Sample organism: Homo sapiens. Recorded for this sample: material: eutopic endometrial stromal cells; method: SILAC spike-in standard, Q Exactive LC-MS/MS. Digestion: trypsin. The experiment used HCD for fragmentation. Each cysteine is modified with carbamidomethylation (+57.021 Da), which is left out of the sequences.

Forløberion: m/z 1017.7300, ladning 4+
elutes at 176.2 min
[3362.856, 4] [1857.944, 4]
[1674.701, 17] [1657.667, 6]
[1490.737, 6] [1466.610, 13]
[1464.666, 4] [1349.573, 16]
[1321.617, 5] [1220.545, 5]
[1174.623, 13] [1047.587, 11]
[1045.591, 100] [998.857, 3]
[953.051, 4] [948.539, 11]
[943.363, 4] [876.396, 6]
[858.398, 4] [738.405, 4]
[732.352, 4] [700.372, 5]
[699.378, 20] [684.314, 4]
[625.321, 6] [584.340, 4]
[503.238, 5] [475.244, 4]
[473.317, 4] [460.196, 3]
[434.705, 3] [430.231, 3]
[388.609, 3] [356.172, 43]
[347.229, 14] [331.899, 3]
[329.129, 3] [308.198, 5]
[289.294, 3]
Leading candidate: AHFFTQGSAHSDTTADPACHASSSLTAHEPPLLYDLSK
Assignment confidence: very likely
Modifications: only the fixed ones
Chemical formula: C177H263N49O60S
Monoisotopic mass: 4066.8756 Da
Taxon: Homo sapiens
Stretches of unproven order: A1-F3, T5-Q6, G7-S8, A9-D16, P17-A21, S22-H28, P31-L32, Y34-D35, L36-K38
Assignments: 308.20 -> internal-PPL; 329.13 -> internal-PAC; 347.23 -> y3; 356.17 -> b3; 475.24 -> a4; 503.24 -> b4; 584.34 -> internal-PPLLY; 625.32 -> y5; 732.35 -> b6; 738.41 -> y6; 858.40 -> b8-H2O; 876.40 -> b8; 948.54 -> y8; 1045.59 -> y9; 1174.62 -> y10; 1657.67 -> b16-NH3; 1674.70 -> b16; 1857.94 -> y17